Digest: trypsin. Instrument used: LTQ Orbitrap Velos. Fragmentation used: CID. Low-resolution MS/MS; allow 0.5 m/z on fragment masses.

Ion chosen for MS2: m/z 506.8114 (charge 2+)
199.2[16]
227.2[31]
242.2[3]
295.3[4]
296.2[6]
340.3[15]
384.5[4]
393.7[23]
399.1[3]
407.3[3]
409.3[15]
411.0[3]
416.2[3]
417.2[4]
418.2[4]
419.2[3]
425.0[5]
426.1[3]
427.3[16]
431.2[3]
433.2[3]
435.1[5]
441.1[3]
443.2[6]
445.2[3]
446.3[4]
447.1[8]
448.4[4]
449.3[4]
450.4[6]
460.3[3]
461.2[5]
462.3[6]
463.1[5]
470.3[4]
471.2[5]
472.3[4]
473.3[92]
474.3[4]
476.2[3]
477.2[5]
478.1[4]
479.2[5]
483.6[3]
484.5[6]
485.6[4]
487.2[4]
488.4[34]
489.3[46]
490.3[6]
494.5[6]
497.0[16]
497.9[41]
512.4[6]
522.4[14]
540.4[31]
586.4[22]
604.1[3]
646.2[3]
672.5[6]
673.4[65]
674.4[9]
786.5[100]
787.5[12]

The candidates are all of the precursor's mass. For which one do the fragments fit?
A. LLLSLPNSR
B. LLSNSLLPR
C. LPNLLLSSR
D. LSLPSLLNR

A
Compare the matched b and y ions: 10 for A, 5 for B, 2 for C and 3 for D.

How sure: 99%
Identified fragments: 473.3 y4+, 586.4 y5+, 673.4 y6+, 786.5 y7+, 393.7 y7++, 227.2 b2+, 340.3 b3+, 427.3 b4+, 540.4 b5+, 409.3 b4-H2O+, 522.4 b5-H2O+, 199.2 a2+, 497.9 precursor-H2O++, 474.3 y4+ isotope, 674.4 y6+ isotope, 787.5 y7+ isotope